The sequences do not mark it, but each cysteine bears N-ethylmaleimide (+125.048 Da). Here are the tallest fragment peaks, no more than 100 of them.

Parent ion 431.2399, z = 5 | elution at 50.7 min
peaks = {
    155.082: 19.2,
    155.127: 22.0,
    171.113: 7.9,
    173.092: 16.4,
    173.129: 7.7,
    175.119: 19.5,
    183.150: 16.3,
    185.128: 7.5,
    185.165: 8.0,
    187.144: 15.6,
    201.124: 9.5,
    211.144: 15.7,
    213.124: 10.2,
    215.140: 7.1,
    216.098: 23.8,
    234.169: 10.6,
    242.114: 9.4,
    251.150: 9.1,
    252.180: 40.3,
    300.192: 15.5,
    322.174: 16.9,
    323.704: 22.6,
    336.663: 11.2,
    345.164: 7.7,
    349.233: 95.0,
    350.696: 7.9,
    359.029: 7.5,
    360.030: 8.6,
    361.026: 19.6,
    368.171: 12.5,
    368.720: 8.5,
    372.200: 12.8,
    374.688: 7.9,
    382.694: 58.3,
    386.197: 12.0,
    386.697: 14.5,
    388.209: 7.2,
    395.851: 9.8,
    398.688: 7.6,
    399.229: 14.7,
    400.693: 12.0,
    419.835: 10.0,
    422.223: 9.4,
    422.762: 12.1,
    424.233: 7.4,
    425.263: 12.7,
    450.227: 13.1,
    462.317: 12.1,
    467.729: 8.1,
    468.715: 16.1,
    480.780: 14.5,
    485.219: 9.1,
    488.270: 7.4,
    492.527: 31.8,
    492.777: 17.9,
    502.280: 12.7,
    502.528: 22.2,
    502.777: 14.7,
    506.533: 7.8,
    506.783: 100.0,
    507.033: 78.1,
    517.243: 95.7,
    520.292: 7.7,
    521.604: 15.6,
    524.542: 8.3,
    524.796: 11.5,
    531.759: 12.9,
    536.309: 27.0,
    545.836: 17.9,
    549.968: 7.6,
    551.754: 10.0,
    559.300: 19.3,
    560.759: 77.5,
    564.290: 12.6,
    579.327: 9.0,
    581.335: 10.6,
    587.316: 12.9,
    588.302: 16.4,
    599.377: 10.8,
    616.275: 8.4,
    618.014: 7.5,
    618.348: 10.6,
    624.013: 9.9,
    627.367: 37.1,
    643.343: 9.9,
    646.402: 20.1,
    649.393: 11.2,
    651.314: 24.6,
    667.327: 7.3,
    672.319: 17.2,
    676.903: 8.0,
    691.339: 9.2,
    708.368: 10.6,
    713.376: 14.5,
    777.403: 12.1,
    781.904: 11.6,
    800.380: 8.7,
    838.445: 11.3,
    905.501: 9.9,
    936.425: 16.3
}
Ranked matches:
  GAGPEK[+8.0142]DHVYLQLHHLPPK[+8.0142] - 99%
Bonds covered: 13 of 18
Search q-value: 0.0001
Protein match: Succinate dehydrogenase [ubiquinone] flavoprotein subunit, mitochondrial (SdhA, Q94523)
Position in protein: 353-371
Organism: Drosophila melanogaster
Observed mass: 2151.163 Da
Matched peaks: y1 155.127, y3^2 175.119, y2-H2O 234.169, y2 252.180, y5^2 300.192, y3 349.233, y6^2 368.720, int(LHH) 388.209, b8^2 400.693, y18^5 419.835, y7^2 425.263, b9^2 450.227, y4 462.317, y8-NH3^2 480.780, int(K[+8.0142]DHV) 488.270, b10^2 531.759, y9^2 545.836, b15^3 564.290, b11^2 588.302, y5 599.377, y15^3 624.013, y10^2 627.367, y11^2 676.903, b14^2 777.403, b8 800.380

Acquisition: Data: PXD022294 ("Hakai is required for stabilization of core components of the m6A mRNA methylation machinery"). The analysed material came from Drosophila melanogaster. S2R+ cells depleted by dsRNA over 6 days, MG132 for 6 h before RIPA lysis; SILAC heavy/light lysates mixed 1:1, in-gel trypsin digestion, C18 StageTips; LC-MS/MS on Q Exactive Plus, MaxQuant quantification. Sample details: strain: S2R+; material: cells; silac mix: Hakai knockdown (heavy) vs lacZ control knockdown (light), forward. For digestion, trypsin was used. Run on Q Exactive Plus, fragmented with HCD.